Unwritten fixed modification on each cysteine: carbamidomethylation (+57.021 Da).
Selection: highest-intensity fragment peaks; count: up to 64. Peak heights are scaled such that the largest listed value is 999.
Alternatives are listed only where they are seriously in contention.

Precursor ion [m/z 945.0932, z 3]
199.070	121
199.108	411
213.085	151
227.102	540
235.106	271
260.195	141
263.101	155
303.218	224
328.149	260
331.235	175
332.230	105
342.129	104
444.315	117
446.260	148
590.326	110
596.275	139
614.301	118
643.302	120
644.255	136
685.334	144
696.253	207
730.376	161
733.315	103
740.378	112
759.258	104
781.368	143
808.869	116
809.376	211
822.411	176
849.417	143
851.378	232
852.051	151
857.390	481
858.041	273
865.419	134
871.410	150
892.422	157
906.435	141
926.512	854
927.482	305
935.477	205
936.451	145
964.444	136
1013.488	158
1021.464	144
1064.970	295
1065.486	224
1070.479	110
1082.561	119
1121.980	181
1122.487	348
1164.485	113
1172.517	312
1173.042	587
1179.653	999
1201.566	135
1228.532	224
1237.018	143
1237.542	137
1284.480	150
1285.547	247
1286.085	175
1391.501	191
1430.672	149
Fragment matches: 235.106 is a2; 260.195 is y2; 263.101 is b2; 328.149 is int PET; 331.235 is y3; 342.129 is int DPE; 446.260 is y4; 590.326 is y11++; 596.275 is int PVFHD; 730.376 is y6; 740.378 is y13++; 857.390 is y23+++; 906.435 is y16++; 926.512 is y8; 1021.464 is y18++; 1064.970 is y19++; 1172.517 is y21++; 1179.653 is y11; 1228.532 is y22-NH3++
Call: FDPETNSDDACTYHPGVPVFHDALK via the M+1 peak
Confidence: 75%
Lower-ranked matches: FDPETN[Deamidated]SDDACTYHPGVPVFHDALK (prob. 15%)
A deamidated peptide is hard to tell from a heavier isotope of the unmodified one.
Organism: Homo sapiens

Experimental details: The biological source of the sample is Homo sapiens. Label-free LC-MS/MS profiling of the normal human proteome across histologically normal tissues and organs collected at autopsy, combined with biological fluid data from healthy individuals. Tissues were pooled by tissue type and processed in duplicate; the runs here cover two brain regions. Conditions of this sample: material: frontal cortex; clinical group: normal. The proteins were cleaved with trypsin. Run on Q Exactive HF, fragmented with HCD.